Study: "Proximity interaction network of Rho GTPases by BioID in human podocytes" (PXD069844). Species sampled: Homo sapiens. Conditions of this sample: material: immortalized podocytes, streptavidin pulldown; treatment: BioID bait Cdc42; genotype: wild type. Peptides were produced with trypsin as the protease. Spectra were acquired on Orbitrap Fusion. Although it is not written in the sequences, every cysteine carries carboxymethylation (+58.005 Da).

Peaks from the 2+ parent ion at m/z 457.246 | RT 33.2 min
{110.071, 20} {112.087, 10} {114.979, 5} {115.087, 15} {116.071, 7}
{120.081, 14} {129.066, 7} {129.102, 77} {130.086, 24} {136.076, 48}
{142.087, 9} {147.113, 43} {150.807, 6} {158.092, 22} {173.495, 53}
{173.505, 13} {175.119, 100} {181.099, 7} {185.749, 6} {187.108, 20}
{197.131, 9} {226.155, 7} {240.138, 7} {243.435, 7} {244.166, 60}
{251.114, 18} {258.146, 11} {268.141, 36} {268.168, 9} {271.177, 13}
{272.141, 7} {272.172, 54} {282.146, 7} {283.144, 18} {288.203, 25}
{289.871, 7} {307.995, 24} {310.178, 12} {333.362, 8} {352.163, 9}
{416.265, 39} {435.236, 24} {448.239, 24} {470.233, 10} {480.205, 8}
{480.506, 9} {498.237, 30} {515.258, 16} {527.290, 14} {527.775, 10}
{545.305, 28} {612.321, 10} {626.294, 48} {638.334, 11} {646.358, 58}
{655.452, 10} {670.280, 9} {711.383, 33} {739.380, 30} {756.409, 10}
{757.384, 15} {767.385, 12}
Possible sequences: {"Q(-nh3)RTEQLR": "70%", "other": "30%"}
Observed mass: 912.477 Da
Peak assignments: 175.119 [y1], 288.203 [y2], 416.265 [y3], 545.305 [y4], 646.358 [y5], 268.141 [b2], 498.237 [b4], 626.294 [b5], 739.380 [b6], 158.092 [y1-NH3], 271.177 [y2-NH3], 527.290 [y4-H2O], 251.114 [b2-NH3], 352.163 [b3-NH3], 711.383 [a6], 448.239 [parent-H2O^2], 515.258 [internal RTEQ], 112.087 [imm. R-NH3]